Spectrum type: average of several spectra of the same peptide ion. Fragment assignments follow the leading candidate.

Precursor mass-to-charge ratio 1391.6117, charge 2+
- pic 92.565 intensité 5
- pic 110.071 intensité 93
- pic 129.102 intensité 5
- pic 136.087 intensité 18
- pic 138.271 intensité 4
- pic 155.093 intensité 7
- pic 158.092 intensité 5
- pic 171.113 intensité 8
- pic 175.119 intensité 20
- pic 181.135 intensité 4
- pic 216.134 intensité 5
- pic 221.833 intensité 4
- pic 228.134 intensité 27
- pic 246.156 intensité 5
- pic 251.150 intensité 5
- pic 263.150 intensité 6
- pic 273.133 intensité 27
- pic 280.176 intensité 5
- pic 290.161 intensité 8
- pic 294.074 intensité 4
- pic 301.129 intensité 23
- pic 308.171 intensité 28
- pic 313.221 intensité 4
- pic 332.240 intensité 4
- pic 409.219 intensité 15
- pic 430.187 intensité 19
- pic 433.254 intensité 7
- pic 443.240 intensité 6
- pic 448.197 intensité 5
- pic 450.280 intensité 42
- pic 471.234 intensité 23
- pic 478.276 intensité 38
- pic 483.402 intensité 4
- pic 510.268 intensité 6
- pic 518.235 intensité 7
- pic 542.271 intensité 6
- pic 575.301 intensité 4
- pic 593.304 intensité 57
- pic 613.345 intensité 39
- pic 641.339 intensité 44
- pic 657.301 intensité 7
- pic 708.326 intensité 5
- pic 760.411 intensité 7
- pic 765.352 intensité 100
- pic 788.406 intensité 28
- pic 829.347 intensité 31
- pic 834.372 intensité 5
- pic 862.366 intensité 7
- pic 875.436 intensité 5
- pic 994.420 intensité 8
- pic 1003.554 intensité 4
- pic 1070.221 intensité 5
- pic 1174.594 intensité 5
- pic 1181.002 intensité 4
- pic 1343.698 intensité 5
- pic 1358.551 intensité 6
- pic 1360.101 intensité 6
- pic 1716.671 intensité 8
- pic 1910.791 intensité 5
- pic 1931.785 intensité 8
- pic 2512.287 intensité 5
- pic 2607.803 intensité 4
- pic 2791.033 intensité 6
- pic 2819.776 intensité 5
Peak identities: y1 175.12, y2 246.16, y3 409.22, y4 510.27, y5 657.30, y7 829.35, b2 171.11, b3 228.13, b5 478.28, b6 641.34, b7 788.41, b8 875.44, b11 1174.59, y1-NH3 158.09, y5-CH4SO 593.30, y6-CH4SO 708.33, y7-CH4SO 765.35, y10-CH4SO 994.42, y13-CH4SO 1358.55, a5 450.28, a6 613.35, a7 760.41, internal-GLH 308.17, internal-HYF 448.20, internal-GLHY 471.23, imm. H 110.07
Proposed peptides:
#1 AVGLHYFSKGNGENSYGGN(deam)GDM(ox)TYAR, 0.85
#2 AVGLHYFSKGNGEN(deam)SYGGNGDM(ox)TYAR, 0.05
#3 AVGLHYFSKGN(deam)GENSYGGNGDM(ox)TYAR, 0.05
Calculated monoisotopic mass: 2781.2089 Da
Order not fixed by the main ion series: A1-V2, L4-H5, K9-N11, G12-N19, G20-D21

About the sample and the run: The biological source of the sample is Escherichia coli. Precursors were fragmented using HCD.